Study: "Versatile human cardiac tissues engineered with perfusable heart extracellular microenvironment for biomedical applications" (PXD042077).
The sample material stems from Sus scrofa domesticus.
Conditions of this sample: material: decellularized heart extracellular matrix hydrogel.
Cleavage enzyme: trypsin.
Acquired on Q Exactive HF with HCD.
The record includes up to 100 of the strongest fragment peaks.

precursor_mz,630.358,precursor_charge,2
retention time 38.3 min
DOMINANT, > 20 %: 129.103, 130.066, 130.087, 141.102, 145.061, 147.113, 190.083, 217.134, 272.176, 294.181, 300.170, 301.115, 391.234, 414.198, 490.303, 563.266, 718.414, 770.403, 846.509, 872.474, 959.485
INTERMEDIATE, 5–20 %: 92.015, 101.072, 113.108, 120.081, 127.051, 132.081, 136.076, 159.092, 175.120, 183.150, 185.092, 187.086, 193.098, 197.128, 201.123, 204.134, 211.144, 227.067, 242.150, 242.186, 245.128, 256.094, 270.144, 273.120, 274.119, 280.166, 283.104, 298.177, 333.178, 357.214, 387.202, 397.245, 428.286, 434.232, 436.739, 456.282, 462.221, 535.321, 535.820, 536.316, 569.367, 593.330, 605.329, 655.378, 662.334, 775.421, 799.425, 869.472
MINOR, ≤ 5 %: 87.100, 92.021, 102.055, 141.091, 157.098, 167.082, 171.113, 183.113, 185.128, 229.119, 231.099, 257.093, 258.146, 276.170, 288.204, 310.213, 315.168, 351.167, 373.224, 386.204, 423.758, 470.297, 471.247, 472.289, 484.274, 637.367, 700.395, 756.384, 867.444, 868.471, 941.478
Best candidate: (+57.02)-DQLKIDVPFK
P(correct): 75%
Alternatives: none of these, probability 25%
Fragment matches:
- 301.115: b2
- 391.234: y3
- 129.103: y1-H2O
- 147.113: y1
- 490.303: y4
- 130.087: y1-NH3
- 294.181: y2
- 770.403: b6
- 145.061: a1
- 846.509: y7
- 718.414: y6
- 414.198: b3
- 456.282: internal-KIDV
- 535.820: y9-NH3 2+
- 869.472: b7
- 273.120: a2
- 605.329: y5
- 120.081: immonium F
- 101.072: immonium Q
- 535.321: y9-H2O 2+
- 655.378: b5
- 357.214: internal-KID
- 283.104: b2-H2O
- 276.170: y2-H2O
- 373.224: y3-H2O
- 423.758: y7 2+
- 470.297: internal-LKID
- 637.367: b5-H2O
- 472.289: y4-H2O
- 386.204: a3